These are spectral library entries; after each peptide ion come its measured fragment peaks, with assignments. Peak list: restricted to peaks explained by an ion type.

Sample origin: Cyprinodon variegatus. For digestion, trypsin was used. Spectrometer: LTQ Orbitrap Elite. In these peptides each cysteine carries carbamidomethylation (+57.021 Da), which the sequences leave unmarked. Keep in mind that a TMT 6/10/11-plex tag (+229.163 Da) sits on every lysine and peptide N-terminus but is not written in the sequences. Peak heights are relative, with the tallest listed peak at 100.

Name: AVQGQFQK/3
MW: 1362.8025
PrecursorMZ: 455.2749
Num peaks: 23
101.069 27 Q immonium
120.081 70 F immonium
186.087 13 int. QG
230.170 49 cleaved tag
273.213 19 a1
276.134 2 int. QF
301.207 71 b1
372.281 25 a2
376.276 74 y1
400.276 100 b2
486.323 12 y2-H2O
487.307 43 y2-NH3
500.340 9 a3
504.334 50 y2
528.334 53 b3
557.360 3 a4
568.330 9 b4-NH3
585.355 37 b4
634.379 2 y3-NH3
651.402 31 y3
685.419 15 a5
713.414 19 b5
762.434 2 y4-NH3
Estimated confidence: confident

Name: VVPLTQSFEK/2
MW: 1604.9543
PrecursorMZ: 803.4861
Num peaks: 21
120.081 3 F immonium
230.170 100 cleaved tag
294.181 3 int. PLT-H2O
301.244 52 a1
312.193 4 int. PLT
317.145 3 int. TQS
329.238 90 b1
376.275 20 y1
400.313 13 a2
428.308 43 b2
440.252 3 int. PLTQ
505.318 12 y2
652.390 7 y3
739.417 14 y4
739.490 2 b5
867.473 6 y5
968.521 16 y6
1160.647 5 y8-H2O
1178.660 31 y8
1277.718 5 y9
1605.963 10 precursor
Estimated confidence: confident

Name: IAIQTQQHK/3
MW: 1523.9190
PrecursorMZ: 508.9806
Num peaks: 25
110.071 25 H immonium
212.103 5 int. QT-H2O
230.114 4 int. QT
230.171 65 cleaved tag
315.260 15 a1
343.255 32 b1
376.276 63 y1
376.718 3 y4-NH3^2+
386.297 7 a2
414.292 100 b2
499.382 12 a3
513.336 69 y2
527.376 79 b3
623.380 3 y3-H2O
624.367 23 y3-NH3
627.440 4 a4
641.393 11 y3
655.435 38 b4
728.488 2 a5
738.471 6 b5-H2O
752.428 8 y4-NH3
756.484 16 b5
856.541 3 a6
870.496 4 y5
884.539 5 b6
Estimated confidence: confident

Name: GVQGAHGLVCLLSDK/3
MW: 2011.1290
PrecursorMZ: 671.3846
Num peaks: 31
110.071 44 H immonium
133.043 3 C(cam) immonium
195.088 6 int. HG
230.170 23 cleaved tag
246.127 7 int. CL-CO
260.107 2 int. VC
274.121 2 int. CL
287.192 2 b1
358.265 3 a2
376.276 23 y1
386.260 5 b2
491.303 7 y2
514.318 5 b3
571.340 26 b4
578.334 21 y3
614.382 19 a5
642.377 55 b5
691.418 17 y4
751.442 37 a6
779.436 61 b6
804.501 6 y5
808.462 10 a7
818.447 4 b7-H2O
836.458 100 b7
921.544 26 a8
949.538 28 b8
964.530 10 y6
1030.599 2 b9-H2O
1048.604 9 b9
1063.604 2 y7
1208.639 3 b10
Estimated confidence: confident

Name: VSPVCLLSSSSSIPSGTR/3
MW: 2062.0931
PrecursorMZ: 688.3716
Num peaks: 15
133.043 47 C(cam) immonium
175.119 34 y1
230.171 64 cleaved tag
329.239 16 b1
416.272 28 b2
500.246 24 y5-NH3
517.273 33 y5
584.398 27 a4
612.393 100 b4
744.428 20 a5
772.423 95 b5
804.415 31 y8
885.507 41 b6
891.453 17 y9
1065.518 39 y11
Estimated confidence: confident